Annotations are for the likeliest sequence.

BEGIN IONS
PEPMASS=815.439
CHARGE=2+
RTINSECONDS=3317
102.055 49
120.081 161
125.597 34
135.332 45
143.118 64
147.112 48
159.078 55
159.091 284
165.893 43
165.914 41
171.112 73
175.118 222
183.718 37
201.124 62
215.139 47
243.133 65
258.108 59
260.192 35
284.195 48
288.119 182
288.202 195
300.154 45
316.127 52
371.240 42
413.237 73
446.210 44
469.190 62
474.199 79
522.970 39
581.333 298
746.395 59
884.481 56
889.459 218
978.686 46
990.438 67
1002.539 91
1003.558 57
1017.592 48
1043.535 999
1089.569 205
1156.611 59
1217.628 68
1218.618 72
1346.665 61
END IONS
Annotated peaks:
| m/z | ion |
|---|---|
| 102.055 | immonium E |
| 143.118 | a2 |
| 147.112 | y1 |
| 171.112 | b2 |
| 260.192 | y2 |
| 284.195 | b3 |
| 300.154 | GIE internal |
| 413.237 | b4 |
| 889.459 | y8 |
| 1002.539 | y9 |
| 1089.569 | y10 |
| 1217.628 | y11 |
| 1346.665 | y12 |
Putative IDs:
#1 IGIEQSLSDVEQALK: 0.99
Intensity explained: 23%
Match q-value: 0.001
Stretches of unproven order: I1-G2, S8-A13

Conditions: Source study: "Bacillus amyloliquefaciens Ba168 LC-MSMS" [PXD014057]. The sample originates from Bacillus amyloliquefaciens. Experimental condition: strain: Ba168 (CGMCC 6462); material: culture supernatant proteins; medium: inorganic nitrogen medium (glucose, ammonium sulfate); time: 72 h; extract: ammonium sulfate precipitate, tryptic digest. Proteolytic enzyme: trypsin. MS/MS acquired on Q Exactive.